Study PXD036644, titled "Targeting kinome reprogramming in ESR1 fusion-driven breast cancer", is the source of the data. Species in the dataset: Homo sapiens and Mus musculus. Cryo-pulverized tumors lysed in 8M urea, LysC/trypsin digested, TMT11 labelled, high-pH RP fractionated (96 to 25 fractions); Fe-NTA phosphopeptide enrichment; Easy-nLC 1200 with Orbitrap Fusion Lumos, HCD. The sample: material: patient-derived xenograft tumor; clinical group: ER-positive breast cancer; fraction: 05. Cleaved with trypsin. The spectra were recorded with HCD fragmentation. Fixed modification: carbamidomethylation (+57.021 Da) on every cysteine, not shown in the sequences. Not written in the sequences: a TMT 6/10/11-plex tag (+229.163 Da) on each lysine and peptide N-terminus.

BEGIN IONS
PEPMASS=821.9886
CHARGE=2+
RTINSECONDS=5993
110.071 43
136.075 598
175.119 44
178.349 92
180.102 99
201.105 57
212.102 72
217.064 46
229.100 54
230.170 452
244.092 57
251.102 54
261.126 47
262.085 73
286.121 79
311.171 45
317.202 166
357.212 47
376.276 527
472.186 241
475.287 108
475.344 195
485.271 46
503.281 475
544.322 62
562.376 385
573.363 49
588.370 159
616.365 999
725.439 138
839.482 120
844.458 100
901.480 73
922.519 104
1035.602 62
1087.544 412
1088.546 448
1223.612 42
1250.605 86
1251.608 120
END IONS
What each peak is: 175.119: y1 +R; 544.322: b3 +NSL; 485.271: y8-NH3++; 230.170: whole tag
Top candidate: NSLLTILDQLQR
Posterior probability: 0.60
Not ruled out: TIRAPAMRTLQR, 0.15; something else, 0.25
The fragments do not clearly separate these candidates.
Probably co-isolated: SWLPMGADYIIM(ox)NYSVK (3+), giving 376.276: y1; 475.344: y2; 503.281: b2; 562.376: y3; 616.365: b3; 725.439: y4; 839.482: y5; 844.458: b5; 901.480: b6; 1087.544: b8; 1250.605: b9